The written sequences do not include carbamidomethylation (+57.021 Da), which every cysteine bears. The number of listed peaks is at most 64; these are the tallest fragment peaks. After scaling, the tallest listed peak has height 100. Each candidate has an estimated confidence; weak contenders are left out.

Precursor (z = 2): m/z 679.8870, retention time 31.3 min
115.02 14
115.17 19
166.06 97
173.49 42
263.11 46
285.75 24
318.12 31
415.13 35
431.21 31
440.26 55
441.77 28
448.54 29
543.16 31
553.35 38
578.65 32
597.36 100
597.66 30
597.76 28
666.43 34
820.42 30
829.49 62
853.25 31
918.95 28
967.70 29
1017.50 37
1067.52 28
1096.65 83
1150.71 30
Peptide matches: {"[+27.9949]-HPPAVYLLPPAR": 0.70, "another sequence or form": 0.30}
Observed mass: 1357.759 Da
Matched peaks: 440.26 y4 | 553.35 y5 | 666.43 y6 | 829.49 y7 | 1096.65 y10 | 597.36 y11^2+ | 166.06 b1 | 263.11 b2 | 431.21 b4

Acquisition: Sample species: Mus musculus. Fc blocking, bait-peroxidase complex binding, biotin-tyramide/H2O2 labelling, RIPA lysis, streptavidin bead capture, SDS-PAGE with silver staining, 5 gel areas excised, in-gel trypsin digestion, LC-MS/MS on Orbitrap Fusion. Sample conditions: strain: BCL-1; material: B cell line cells; treatment: Siglec-E-Fc bait; extract: streptavidin-enriched biotinylated proteins; fraction: gel area 3. Protein cleavage by trypsin. Fragmentation by HCD; spectra measured on Orbitrap Fusion.